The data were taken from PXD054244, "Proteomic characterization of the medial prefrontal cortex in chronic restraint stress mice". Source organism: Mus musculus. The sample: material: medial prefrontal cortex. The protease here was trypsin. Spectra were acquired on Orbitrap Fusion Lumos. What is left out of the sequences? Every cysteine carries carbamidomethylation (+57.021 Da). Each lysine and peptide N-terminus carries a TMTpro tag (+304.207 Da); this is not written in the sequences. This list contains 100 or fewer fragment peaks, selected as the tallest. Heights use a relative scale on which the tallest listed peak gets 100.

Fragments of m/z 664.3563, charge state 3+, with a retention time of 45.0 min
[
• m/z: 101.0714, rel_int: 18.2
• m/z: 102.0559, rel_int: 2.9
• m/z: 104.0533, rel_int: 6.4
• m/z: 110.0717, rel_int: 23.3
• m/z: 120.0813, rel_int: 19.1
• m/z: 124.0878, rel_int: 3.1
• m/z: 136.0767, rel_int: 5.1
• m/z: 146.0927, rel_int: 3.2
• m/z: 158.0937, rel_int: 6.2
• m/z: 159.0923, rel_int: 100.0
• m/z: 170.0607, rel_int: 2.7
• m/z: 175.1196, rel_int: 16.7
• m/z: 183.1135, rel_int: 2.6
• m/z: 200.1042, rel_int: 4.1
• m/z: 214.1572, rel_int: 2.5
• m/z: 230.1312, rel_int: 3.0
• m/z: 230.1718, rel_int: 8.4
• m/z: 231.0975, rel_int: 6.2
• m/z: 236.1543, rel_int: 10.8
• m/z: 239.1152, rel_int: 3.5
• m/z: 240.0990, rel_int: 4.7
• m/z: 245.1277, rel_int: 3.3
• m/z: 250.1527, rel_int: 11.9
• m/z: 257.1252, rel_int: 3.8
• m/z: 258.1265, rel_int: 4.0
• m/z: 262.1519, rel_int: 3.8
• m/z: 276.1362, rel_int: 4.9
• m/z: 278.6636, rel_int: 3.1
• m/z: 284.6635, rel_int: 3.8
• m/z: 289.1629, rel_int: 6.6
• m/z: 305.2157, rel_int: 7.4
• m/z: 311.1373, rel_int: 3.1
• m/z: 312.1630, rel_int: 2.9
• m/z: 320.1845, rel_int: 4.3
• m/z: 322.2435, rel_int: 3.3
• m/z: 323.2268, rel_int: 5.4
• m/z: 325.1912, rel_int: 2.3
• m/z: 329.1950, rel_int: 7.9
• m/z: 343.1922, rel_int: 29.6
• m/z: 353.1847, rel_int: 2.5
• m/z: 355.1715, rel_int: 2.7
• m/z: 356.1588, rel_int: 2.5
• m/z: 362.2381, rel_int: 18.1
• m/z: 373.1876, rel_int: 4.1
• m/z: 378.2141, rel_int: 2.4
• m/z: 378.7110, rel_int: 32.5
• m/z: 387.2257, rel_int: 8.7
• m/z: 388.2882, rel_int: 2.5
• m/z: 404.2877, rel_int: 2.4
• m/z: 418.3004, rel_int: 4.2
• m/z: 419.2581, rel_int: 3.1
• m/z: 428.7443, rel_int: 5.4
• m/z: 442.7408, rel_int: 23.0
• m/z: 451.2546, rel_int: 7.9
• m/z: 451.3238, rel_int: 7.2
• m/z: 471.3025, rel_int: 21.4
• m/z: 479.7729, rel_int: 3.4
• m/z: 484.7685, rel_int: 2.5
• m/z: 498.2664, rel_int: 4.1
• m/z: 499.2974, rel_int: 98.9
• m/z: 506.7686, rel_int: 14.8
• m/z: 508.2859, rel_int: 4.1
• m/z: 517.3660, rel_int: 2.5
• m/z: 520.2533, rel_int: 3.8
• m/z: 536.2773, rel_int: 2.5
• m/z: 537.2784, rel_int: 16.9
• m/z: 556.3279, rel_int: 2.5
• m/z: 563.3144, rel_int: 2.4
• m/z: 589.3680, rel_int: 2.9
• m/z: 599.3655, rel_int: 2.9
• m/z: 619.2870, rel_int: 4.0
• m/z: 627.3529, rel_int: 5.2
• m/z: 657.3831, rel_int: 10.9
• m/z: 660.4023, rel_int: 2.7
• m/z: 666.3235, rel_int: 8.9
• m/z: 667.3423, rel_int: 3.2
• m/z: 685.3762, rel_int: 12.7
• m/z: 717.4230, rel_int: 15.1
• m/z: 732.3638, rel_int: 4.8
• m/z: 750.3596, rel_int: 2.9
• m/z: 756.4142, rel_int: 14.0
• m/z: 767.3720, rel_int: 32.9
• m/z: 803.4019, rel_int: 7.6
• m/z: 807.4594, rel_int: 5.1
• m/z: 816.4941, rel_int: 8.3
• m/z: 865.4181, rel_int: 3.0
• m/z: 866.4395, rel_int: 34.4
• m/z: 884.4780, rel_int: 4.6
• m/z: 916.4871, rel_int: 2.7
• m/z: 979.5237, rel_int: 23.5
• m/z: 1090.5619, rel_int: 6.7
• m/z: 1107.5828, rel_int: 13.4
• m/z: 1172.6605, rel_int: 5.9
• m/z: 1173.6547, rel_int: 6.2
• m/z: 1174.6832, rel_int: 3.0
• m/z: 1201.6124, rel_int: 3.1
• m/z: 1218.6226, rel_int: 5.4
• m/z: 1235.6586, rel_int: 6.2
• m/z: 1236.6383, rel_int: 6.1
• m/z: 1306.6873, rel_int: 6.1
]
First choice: GHWAQQLVTEFQSR (confidence 0.99)
Modifications: only the fixed ones
Chemical formula: C83[13C]7H136N24[15N]2O25
Calculated mass: 1990.0345 Da
Precursor error: +6.3 ppm
Bonds covered: 12 of 13
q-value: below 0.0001
Protein match: MKIAA4127 protein (Bltp3a, Q570Z6)
Protein positions: 470-483
Organism: Mus musculus
Observed mass: 1990.047 Da
Order taken from the database: F11-Q12
Peaks accounted for:
| m/z | ion |
|---|---|
| 101.0714 | imm. Q |
| 102.0559 | imm. E |
| 110.0717 | imm. H |
| 120.0813 | imm. F |
| 158.0937 | y1-NH3 |
| 159.0923 | imm. W |
| 175.1196 | y1 |
| 200.1042 | int AQ |
| 230.1312 | int WA-CO |
| 231.0975 | int TE |
| 245.1277 | y2-NH3 |
| 250.1527 | b2++ |
| 257.1252 | int QQ |
| 258.1265 | int WA |
| 262.1519 | y2 |
| 276.1362 | int FQ |
| 305.2157 | whole tag |
| 343.1922 | b3++ |
| 362.2381 | b1 |
| 373.1876 | y3-NH3 |
| 378.7110 | b4++ |
| 442.7408 | b5++ |
| 471.3025 | a2 |
| 499.2974 | b2 |
| 506.7686 | b6++ |
| 520.2533 | y4-NH3 |
| 537.2784 | y4 |
| 563.3144 | b7++ |
| 657.3831 | a3 |
| 666.3235 | y5 |
| 685.3762 | b3 |
| 756.4142 | b4 |
| 767.3720 | y6 |
| 866.4395 | y7 |
| 884.4780 | b5 |
| 979.5237 | y8 |
| 1090.5619 | y9-NH3 |
| 1107.5828 | y9 |
| 1218.6226 | y10-NH3 |
| 1306.6873 | y11 |
Probably co-isolated: NIGAGVMQIAISQDNR, 3+, precursor 664.36. Ions: y2 289.1629, b3 589.3680, b4 660.4023, b5 717.4230, y6 732.3638, y7 803.4019, b6 816.4941, y8 916.4871